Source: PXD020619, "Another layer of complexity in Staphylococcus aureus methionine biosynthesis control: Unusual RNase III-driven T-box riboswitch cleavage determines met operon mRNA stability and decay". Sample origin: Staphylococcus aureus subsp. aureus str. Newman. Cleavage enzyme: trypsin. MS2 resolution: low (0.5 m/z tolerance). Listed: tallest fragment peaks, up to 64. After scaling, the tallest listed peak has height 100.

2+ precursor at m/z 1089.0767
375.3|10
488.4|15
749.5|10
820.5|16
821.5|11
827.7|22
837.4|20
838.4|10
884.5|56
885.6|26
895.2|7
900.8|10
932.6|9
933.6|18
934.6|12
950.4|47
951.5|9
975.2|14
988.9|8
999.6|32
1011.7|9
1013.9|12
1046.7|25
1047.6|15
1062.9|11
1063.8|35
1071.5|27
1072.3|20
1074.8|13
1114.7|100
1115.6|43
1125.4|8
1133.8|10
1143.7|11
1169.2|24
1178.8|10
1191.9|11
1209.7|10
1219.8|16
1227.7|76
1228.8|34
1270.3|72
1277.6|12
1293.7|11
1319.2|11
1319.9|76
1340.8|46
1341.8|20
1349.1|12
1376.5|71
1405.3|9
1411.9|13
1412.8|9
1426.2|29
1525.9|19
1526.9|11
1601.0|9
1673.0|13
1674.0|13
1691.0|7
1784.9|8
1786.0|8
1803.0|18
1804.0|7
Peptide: IDYLFNALIDDGPELIVTR
Estimated probability: 99%
Mods: none; Theoretical neutral mass: 2176.1416 Da; Share of listed intensity explained: 62%; Bond coverage: 12 of 18; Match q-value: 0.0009; Protein: Alpha-acetolactate synthase (alsS, A0A0H3KI69); Protein positions: 32-50; Taxon: Staphylococcus aureus; Measured neutral mass: 2176.139 Da
Explained peaks: 375.3 y3+, 488.4 y4+, 749.5 b6-NH3+, 820.5 b7-NH3+, 827.7 y7+, 837.4 b7+, 838.4 b7+ isotope, 884.5 y8+, 885.6 y8+ isotope, 932.6 b8-H2O+, 933.6 b8-NH3+, 934.6 b8-NH3+ isotope, 950.4 b8+, 951.5 b8+ isotope, 975.2 y17++, 999.6 y9+, 1046.7 b9-NH3+, 1047.6 b9-NH3+ isotope, 1063.8 b9+, 1114.7 y10+, 1115.6 y10+ isotope, 1178.8 b10+, 1209.7 y11-H2O+, 1227.7 y11+, 1228.8 y11+ isotope, 1293.7 b11+, 1340.8 y12+, 1341.8 y12+ isotope, 1411.9 y13+, 1412.8 y13+ isotope, 1525.9 y14+, 1526.9 y14+ isotope, 1673.0 y15+, 1674.0 y15+ isotope, 1784.9 b16-H2O+, 1803.0 b16+, 1804.0 b16+ isotope